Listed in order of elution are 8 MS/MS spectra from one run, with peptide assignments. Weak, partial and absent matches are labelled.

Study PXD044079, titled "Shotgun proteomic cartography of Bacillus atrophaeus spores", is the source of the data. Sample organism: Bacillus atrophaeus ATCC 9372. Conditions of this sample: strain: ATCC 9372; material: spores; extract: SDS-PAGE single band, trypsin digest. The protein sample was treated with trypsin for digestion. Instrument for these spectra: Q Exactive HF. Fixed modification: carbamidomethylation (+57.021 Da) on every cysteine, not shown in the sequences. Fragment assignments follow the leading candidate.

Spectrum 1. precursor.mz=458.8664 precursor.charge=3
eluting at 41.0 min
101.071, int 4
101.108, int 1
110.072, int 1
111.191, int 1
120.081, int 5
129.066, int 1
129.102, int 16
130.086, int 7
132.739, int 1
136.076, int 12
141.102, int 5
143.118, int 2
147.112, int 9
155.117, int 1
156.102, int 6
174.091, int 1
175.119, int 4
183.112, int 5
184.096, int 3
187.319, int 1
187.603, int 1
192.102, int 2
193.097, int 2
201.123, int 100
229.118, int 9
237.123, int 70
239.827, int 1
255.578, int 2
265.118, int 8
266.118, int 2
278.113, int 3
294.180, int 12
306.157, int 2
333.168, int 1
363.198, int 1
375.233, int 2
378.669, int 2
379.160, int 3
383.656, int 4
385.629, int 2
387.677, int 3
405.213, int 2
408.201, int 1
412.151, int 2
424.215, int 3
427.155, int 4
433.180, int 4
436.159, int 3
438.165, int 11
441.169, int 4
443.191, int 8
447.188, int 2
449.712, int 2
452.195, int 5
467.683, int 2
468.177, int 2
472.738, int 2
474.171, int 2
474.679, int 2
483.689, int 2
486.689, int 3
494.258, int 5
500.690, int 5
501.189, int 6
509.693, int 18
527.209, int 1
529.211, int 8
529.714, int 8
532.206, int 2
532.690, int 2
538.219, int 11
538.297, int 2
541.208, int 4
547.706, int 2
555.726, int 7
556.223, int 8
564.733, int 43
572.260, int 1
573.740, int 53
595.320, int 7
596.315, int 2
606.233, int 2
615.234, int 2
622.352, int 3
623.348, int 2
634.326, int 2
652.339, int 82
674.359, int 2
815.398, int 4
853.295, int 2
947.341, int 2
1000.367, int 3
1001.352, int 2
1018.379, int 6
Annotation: y1 +K (147.112), y2 +F (294.180), y4 +AE (494.258), y5 +K (622.352), y7++ +E[Cation:Ca]N (452.195), y9++ +GD (538.219), y10++ +A (573.740), b2 +DI (229.118), b8++ (441.169), b10++ +AE (541.208), y1-H2O (129.102), y1-NH3 (130.086), y3-H2O (405.213), y7-H2O++ (443.191), y9-H2O++ (529.211), y10-H2O++ (564.733), b9-H2O++ (467.683), b9-NH3++ (468.177), b10-H2O++ (532.206), b10-NH3++ (532.690), b11-NH3++ (606.233), a2 (201.123), int. AG-CO (101.071), int. AG (129.066), imm K (101.108), imm F (120.081), y9-H2O++ iso1 (529.714)
Peptide candidates:
- DIAGDENKAEFK and a calcium ion in place of two protons (+37.947 Da), position not fixed by the fragments, 0.90
From protein: Glutamine ABC transporter (Glutamine-binding lipoprotein) (BATR1942_11435, A0ABM5LZH1) | Location: 85-96 | Taxon: Bacillus atrophaeus

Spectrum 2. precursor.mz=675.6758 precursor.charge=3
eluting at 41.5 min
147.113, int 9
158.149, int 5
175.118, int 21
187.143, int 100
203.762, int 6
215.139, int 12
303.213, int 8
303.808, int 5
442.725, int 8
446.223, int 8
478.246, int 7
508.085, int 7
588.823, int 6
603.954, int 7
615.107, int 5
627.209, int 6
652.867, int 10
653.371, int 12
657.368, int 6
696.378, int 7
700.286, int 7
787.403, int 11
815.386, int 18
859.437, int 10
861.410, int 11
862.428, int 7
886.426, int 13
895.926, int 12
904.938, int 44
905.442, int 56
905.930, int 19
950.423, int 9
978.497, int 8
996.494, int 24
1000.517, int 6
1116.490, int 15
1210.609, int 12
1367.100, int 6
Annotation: y1 +R (175.118), y6 (696.378), y7 +Y (859.437), y8 +H (996.494), y10 +TI (1210.609), y15++ (861.410), y16++ +S (904.938), b2 +TI (215.139), y8-H2O (978.497), y16-H2O++ (895.926), a2 (187.143), y16++ iso1 (905.442)
Peptide candidates:
- TISSAESHTIHYGHIVDR picked at isotope +2, 0.90
Elemental formula: C87H135N27O29 | Matched intensity: 59% | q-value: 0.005 | From protein: tRNA modification GTPase MnmE (trmE, A0ABM5M3E9) | Location: 41-58 | Taxon: Bacillus atrophaeus

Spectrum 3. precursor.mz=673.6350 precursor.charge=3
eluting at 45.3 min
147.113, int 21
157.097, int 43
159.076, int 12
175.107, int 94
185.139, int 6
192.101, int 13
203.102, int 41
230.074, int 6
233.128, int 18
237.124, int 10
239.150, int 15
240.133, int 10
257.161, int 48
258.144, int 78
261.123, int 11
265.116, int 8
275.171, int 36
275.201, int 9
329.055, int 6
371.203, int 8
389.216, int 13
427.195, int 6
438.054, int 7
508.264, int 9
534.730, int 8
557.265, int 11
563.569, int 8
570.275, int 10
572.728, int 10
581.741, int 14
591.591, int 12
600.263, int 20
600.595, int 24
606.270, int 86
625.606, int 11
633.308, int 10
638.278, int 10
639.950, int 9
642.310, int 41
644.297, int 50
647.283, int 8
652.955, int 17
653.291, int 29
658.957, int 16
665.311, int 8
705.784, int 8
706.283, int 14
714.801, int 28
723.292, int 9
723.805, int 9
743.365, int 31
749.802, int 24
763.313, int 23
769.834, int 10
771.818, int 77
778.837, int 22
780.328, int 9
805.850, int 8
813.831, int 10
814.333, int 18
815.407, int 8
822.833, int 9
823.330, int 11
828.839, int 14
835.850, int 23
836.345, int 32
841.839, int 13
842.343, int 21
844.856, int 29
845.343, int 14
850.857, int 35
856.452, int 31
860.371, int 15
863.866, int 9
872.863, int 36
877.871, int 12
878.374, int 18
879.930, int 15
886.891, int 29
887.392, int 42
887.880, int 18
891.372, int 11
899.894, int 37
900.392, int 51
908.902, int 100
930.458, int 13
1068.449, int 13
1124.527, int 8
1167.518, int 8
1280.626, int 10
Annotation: y1 +K (147.113), y2 +Q (275.171), y9++ (581.741), y11++ +HE (714.801), y12++ +K (778.837), y13++ +Y (860.371), y14++ +P (908.902), y14+++ (606.270), y15+++ +T (639.950), b2 +TT (203.102), b14++ (872.863), y2-H2O (257.161), y2-NH3 (258.144), y11-H2O++ (705.784), y11-NH3++ (706.283), y12-H2O++ (769.834), y14-H2O++ (899.894), y14-NH3++ (900.392), b14-H2O++ (863.866), a2 (175.107), int. PYK (389.216)
Peptide candidates:
- TTPYKHEPFTNFQDQK and a calcium ion in place of two protons (+37.947 Da), position not fixed by the fragments, 0.40
- another sequence or form, 0.60

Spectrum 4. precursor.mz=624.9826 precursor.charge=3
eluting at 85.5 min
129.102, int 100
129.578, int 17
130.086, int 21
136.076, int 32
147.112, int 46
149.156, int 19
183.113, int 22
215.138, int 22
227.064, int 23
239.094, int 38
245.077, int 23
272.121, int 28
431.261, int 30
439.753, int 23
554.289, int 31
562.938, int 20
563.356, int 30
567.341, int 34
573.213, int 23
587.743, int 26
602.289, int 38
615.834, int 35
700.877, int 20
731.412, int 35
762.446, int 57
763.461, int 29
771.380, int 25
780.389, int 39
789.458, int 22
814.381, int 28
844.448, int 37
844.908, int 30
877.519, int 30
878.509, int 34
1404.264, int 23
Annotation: y1 +K (147.112), y5 (563.356), y8 +VES (878.509), y8++ (439.753), y14++ (780.389), y15++ +K (844.448), b15++ (814.381), y1-H2O (129.102), y1-NH3 (130.086), y14-H2O++ (771.380)
Peptide candidates:
- ANKTEVKDAVESIFGVK + a calcium ion in place of two protons (+37.947 Da) (site open), 0.40
- another sequence or form, 0.60

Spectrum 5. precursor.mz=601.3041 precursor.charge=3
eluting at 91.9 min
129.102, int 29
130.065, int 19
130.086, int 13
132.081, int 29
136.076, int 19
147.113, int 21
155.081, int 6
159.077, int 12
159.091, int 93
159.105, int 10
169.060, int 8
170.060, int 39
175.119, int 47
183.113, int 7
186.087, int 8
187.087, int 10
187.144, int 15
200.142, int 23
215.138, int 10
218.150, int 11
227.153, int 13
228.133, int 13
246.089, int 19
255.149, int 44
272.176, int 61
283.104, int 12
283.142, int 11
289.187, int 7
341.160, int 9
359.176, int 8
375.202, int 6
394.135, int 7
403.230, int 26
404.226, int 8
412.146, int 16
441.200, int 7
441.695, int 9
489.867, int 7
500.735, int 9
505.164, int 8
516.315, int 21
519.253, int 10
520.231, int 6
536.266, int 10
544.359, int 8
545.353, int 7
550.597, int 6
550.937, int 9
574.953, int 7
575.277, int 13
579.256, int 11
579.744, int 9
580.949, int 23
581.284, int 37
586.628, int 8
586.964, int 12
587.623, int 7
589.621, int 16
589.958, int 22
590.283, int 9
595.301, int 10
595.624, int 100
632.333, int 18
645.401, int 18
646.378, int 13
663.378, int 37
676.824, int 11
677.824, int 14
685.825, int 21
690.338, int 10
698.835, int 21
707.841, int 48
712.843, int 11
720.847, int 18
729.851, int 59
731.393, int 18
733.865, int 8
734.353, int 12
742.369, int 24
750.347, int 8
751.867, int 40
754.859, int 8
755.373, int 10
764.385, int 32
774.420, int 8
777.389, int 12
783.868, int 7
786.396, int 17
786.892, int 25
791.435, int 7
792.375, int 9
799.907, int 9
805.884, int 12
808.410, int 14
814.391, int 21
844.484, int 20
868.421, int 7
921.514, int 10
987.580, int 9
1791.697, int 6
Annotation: y1 +R (175.119), y4 +IQK (544.359), y5 +T (645.401), y13++ (751.867), y14++ +L (808.410), b14++ (814.391), y14-NH3++ (799.907), b14-NH3++ (805.884), a2 (272.176), precursor-H2O+++ (595.301), precursor-NH3+++ (595.624), int. LGG (228.133), imm W (159.091)
Peptide candidates:
- WLGGTLTNFETIQKR and a potassium ion in place of a proton (+37.956 Da), position not fixed by the fragments, 0.40
- another sequence or form, 0.60

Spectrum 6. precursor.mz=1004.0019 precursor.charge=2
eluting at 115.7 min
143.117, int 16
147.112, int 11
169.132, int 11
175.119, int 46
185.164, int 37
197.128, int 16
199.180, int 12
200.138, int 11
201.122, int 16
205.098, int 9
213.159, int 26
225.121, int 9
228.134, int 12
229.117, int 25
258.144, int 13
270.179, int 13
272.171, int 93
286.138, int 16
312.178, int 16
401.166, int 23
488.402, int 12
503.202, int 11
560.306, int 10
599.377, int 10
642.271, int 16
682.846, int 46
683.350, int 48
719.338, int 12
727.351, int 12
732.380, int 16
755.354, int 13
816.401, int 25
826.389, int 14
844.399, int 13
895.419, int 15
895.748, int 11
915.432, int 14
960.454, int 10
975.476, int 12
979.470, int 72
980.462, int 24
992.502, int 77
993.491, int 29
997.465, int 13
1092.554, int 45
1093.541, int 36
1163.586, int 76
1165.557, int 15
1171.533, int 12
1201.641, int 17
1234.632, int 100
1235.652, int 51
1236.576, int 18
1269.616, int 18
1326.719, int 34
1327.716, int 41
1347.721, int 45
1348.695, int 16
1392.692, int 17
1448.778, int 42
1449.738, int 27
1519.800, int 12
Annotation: y1 +R (175.119), y2 +H (312.178), y6 (816.401), y7 +Y (979.470), y8 +I (1092.554), y9 +A (1163.586), y10 +A (1234.632), y11 +L (1347.721), y12 +T (1448.778), y13 +A (1519.800), b3 +N[Deamidated]GI (286.138), b4 +D (401.166), b9 (844.399), b10 +A (915.432), b7-H2O (642.271), b8-H2O (755.354), b9-H2O (826.389), a3 (258.144)
Peptide candidates:
- N[Deamidated]GIDSATLAAIYNNLYHR, 0.95
Elemental formula: C88H135N25O29 | Matched intensity: 38% | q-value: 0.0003 | From protein: L-lysine N6-monooxygenase MbtG (BATR1942_02540, A0ABM5LUN7) | Location: 264-281 | Taxon: Bacillus atrophaeus

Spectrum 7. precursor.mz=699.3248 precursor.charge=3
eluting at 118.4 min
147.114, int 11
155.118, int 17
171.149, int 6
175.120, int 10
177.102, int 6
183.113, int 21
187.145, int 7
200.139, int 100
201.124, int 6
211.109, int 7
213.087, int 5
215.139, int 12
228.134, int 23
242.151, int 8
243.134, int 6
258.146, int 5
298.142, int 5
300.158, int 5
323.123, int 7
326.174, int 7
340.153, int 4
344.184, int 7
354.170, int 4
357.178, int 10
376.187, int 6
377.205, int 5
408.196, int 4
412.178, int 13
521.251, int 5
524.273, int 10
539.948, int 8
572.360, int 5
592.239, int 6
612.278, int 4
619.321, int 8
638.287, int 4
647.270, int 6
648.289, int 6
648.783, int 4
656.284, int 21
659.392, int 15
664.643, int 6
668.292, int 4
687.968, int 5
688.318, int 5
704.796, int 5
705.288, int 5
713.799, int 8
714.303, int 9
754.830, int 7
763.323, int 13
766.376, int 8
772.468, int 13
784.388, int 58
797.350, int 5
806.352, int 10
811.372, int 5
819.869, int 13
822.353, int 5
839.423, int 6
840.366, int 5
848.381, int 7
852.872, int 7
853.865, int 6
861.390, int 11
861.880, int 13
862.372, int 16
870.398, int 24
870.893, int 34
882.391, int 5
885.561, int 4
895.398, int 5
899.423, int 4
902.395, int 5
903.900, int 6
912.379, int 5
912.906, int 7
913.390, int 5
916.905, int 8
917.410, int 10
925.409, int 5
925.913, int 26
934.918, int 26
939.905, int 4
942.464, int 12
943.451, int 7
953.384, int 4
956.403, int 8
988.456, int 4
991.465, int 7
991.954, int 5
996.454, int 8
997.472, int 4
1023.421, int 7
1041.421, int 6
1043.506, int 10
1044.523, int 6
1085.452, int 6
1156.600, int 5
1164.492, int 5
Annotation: y1 +K (147.114), y3 +TE (377.205), y4 +F (524.273), y6 +PY (784.388), y9 +VQD[Cation:K] (1164.492), y10++ +F (656.284), y11++ +D (713.799), y12++ +V (763.323), y13++ +L (819.869), y14++ +T (870.398), y15++ +E (934.918), y16++ +L (991.465), b2 +NL (228.134), b3 +E (357.178), y2-H2O (258.146), y6-H2O (766.376), y10-H2O++ (647.270), y11-H2O++ (704.796), y11-NH3++ (705.288), y12-NH3++ (754.830), y13-NH3++ (811.372), y14-H2O++ (861.390), y14-NH3++ (861.880), y15-H2O++ (925.913), b2-NH3 (211.109), b3-NH3 (340.153), a2 (200.139), int. TL-CO (187.145), int. TL (215.139), int. LE (243.134), int. LET (344.184), y11++ iso1 (714.303), y14++ iso1 (870.893)
Peptide candidates:
- NLETLVDFVQDPYFTEK plus a potassium ion in place of a proton (+37.956 Da), site not determined, 0.90
From protein: Processing protease (BATR1942_06235, A0ABM5LWW2) | Location: 115-131 | Taxon: Bacillus atrophaeus

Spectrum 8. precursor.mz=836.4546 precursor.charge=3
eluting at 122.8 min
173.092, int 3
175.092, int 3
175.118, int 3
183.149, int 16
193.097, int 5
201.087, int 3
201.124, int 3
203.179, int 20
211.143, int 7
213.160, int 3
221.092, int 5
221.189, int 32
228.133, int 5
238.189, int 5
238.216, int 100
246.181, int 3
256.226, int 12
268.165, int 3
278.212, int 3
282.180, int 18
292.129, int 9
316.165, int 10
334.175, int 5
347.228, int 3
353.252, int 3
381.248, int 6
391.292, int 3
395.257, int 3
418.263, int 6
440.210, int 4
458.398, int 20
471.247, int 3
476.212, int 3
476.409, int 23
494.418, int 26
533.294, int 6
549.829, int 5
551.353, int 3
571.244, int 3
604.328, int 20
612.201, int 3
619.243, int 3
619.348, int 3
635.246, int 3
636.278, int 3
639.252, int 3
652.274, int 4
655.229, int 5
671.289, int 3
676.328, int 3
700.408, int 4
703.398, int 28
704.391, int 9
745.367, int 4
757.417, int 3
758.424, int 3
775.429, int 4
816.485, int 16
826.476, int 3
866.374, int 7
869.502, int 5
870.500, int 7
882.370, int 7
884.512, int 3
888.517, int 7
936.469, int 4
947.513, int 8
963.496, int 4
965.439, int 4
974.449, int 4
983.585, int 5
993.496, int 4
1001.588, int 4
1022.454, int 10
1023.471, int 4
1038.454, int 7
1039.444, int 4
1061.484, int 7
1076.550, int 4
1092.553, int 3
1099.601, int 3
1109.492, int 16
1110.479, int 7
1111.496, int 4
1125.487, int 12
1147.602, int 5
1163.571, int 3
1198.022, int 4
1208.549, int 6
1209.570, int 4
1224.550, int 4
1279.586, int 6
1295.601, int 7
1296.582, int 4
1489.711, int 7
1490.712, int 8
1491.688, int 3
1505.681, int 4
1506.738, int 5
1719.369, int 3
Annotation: y7 (882.370), y9 +GV (1038.454), y10 +S (1125.487), y11 +V (1224.550), y12 +A (1295.601), b3 +FSV (334.175), b6 +LTA (619.348), b8 +VG (775.429), b9 +L (888.517), b10 +L (1001.588), y10-CH4SO (1061.484), b3-H2O (316.165), b7-H2O (700.408), b8-H2O (757.417), b9-H2O (870.500), b10-H2O (983.585), b8-H2O iso1 (758.424)
Peptide candidates:
- FSVLTAVGLLPIAVSGVNIDDM[Oxidation]MK picked at isotope +1, 0.55
- FSVLTAVGLLPIAVSGVNIDDMM[Oxidation]K picked at isotope +1, 0.35
Too few site-determining ions to place the modification firmly.
From protein: Glucose-6-phosphate isomerase (pgi, A0ABM5M0D8) | Location: 208-231 | Taxon: Bacillus atrophaeus